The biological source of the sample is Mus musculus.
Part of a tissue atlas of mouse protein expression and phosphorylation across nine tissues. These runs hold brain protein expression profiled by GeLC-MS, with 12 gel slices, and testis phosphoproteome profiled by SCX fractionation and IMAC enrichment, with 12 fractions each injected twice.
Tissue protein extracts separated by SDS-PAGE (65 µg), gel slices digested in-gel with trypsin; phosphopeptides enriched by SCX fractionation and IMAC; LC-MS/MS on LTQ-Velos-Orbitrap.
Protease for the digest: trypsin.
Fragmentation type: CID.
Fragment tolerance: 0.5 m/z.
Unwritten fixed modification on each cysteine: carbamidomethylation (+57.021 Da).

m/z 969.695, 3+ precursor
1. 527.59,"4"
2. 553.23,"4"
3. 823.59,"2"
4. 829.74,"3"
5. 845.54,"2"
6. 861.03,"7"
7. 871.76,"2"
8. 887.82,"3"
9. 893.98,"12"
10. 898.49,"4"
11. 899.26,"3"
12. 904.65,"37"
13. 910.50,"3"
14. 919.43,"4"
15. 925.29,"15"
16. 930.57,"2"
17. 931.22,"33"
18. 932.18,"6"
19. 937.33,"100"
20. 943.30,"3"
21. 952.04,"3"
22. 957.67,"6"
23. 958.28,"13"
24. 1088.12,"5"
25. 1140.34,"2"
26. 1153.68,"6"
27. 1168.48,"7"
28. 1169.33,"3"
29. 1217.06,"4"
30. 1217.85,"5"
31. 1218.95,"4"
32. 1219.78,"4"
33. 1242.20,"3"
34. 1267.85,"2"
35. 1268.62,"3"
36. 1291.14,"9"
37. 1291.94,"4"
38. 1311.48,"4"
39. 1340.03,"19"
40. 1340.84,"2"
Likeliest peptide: VEGSTGANCQEES(ph)EES(ph)GEES(ph)PAKKK (toss-up)
Matched peaks:
y13++: 823.59
y18++: 1153.68
y22++: 1311.48
y23++ +G: 1340.03
y23+++: 893.98
y8-H3PO4: 898.49
y23-H3PO4++: 1291.14
parent-H3PO4+++: 937.33